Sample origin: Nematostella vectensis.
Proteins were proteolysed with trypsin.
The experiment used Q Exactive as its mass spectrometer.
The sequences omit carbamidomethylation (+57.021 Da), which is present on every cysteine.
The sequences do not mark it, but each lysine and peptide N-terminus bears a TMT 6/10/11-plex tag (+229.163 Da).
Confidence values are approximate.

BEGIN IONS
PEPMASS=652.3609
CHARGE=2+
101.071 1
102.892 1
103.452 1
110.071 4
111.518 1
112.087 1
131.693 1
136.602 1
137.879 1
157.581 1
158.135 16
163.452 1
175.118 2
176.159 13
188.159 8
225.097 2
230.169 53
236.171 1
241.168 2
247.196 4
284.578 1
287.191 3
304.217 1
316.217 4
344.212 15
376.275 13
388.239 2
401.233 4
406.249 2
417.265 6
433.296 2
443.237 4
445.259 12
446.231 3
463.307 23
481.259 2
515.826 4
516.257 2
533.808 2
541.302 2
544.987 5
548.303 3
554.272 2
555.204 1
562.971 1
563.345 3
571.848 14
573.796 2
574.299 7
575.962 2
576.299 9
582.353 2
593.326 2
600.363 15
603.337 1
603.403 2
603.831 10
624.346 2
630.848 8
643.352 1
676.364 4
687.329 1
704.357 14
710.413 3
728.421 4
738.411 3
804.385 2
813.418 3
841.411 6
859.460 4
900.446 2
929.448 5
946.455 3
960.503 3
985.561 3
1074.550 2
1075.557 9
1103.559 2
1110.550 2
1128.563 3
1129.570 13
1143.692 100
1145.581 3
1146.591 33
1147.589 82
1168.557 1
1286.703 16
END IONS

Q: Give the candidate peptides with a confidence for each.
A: NTMQHSK
Confidence: very high

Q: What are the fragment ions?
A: immonium Q at 101.071 | immonium H at 110.071 | tag ion at 230.169 | a1 at 316.217 | b1 at 344.212 | y1 at 376.275 | a2 at 417.265 | b2 at 445.259 | y2 at 463.307 | a3 at 548.303 | b3 at 576.299 | y3-H2O at 582.353 | y3 at 600.363 | precursor-H2O++ at 643.352 | a4 at 676.364 | b4-NH3 at 687.329 | b4 at 704.357 | y4-H2O at 710.413 | y4 at 728.421 | a5 at 813.418 | b5 at 841.411 | y5 at 859.460 | y6 at 960.503

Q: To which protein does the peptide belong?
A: SCP domain-containing protein (NEMVEDRAFT_v1g82002, A7RHM7), residues 46 to 52.

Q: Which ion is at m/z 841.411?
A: m/z 841.411, ion b5, the first 5 residues (NTMQH), charge 1+.

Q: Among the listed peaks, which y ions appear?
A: y1, y2, y3, y4, y5 and y6.